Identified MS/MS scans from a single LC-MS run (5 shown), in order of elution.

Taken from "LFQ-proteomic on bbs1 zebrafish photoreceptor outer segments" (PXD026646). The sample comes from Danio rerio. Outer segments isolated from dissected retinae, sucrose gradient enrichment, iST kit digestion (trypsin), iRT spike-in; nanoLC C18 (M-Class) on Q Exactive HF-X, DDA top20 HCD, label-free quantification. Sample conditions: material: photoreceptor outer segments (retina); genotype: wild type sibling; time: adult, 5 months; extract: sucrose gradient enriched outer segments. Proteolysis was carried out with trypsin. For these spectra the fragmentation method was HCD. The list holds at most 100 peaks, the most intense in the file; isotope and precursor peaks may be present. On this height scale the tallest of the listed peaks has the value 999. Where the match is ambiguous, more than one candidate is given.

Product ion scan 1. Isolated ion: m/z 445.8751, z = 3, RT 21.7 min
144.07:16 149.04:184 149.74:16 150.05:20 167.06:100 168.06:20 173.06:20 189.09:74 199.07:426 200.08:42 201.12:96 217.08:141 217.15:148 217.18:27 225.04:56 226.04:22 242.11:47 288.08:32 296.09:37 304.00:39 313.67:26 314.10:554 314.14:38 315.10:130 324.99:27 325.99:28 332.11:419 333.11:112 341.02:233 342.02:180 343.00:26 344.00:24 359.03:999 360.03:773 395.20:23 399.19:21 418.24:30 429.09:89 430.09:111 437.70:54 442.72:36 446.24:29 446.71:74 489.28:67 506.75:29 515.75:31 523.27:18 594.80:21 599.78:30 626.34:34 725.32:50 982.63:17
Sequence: M[Oxidation]SAEQFHAAATR [90%]
Order taken from the database: S2-A3, E4-F6, A9-R12
Assignments: 418.24 y4 | 489.28 y5 | 626.34 y6 | 313.67 y6^2 | 515.75 y9^2 | 594.80 y11^2 | 442.72 y8-17^2 | 506.75 y9-18^2 | 242.11 b3-64

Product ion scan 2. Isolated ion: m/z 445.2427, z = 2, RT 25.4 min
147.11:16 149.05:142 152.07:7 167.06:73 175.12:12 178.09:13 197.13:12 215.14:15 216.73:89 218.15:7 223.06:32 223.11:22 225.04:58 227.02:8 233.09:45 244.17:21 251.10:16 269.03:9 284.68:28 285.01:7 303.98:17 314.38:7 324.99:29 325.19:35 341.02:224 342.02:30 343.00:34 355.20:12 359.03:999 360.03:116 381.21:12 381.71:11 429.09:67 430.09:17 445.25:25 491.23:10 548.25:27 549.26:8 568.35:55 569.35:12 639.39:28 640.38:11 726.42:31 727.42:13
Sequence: YSAPVQPK [85%]
Order taken from the database: P4-Q6
Assignments: 147.11 y1 | 244.17 y2 | 568.35 y5 | 284.68 y5^2 | 639.39 y6 | 726.42 y7 | 251.10 b2 | 355.20 y3-17 | 233.09 b2-18 | 223.11 a2 | 569.35 y5 iso1 | 727.42 y7 iso1

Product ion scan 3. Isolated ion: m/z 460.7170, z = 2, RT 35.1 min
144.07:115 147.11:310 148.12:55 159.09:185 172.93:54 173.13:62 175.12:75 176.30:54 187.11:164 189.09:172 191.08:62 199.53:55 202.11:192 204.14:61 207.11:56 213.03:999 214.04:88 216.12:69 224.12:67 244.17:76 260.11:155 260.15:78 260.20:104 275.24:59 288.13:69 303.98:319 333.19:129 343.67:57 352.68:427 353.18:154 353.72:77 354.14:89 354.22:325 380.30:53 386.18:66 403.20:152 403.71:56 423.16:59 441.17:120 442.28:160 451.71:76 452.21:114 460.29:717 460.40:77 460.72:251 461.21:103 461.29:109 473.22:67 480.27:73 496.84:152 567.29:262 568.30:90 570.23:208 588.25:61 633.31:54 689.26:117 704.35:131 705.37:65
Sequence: DTHSFWK [99%]
Order taken from the database: none
Assignments: 147.11 y1 | 333.19 y2 | 480.27 y3 | 567.29 y4 | 704.35 y5 | 352.68 y5^2 | 403.20 y6^2 | 354.14 b3 | 441.17 b4 | 588.25 b5 | 343.67 y5-18^2 | 423.16 b4-18 | 570.23 b5-18 | 189.09 a2 | 451.71 precursor-18^2 | 460.72 precursor^2 | 473.22 internal THSF | 159.09 imm W | 148.12 y1 iso1 | 353.18 y5^2 iso1 | 403.71 y6^2 iso1 | 461.21 precursor^2 iso1 | 568.30 y4 iso1

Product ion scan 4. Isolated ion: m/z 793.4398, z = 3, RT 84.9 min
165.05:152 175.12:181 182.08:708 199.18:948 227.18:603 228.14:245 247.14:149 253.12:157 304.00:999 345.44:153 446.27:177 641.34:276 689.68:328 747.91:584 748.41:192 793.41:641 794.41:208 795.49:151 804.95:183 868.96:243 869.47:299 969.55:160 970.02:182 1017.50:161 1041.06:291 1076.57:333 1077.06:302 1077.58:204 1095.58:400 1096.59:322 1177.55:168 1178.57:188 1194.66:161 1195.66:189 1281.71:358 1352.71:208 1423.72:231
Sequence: ILAGSTVEIAAASVGDQHLVTAVR [90%]
Order taken from the database: G4-V7, E8-I9, G15-Q17, H18-V20, T21-V23
Assignments: 175.12 y1 | 446.27 y4 | 795.49 y7 | 1095.58 y10 | 1194.66 y11 | 1281.71 y12 | 641.34 y12^2 | 1352.71 y13 | 747.91 y15^2 | 868.96 y17^2 | 1041.06 y21^2 | 1076.57 y22^2 | 227.18 b2 | 199.18 a2 | 748.41 y15^2 iso1 | 1077.06 y22^2 iso1 | 1096.59 y10 iso1 | 1195.66 y11 iso1

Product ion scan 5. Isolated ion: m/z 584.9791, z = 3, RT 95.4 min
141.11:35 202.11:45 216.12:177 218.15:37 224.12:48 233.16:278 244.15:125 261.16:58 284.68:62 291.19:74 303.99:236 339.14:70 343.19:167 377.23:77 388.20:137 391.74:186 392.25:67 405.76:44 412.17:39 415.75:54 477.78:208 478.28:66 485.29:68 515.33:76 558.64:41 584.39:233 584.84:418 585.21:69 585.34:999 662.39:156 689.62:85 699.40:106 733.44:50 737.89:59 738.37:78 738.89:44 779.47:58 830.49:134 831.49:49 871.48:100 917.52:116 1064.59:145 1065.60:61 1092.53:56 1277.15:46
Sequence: FIQYHFSPAFLNLR [99%]
Order taken from the database: F1-I2, Q3-H5, L11-R14
Assignments: 515.33 y4 | 662.39 y5 | 733.44 y6 | 830.49 y7 | 415.75 y7^2 | 917.52 y8 | 1064.59 y9 | 261.16 b2 | 737.89 y12-18^2 | 738.37 y12-17^2 | 233.16 a2 | 831.49 y7 iso1 | 1065.60 y9 iso1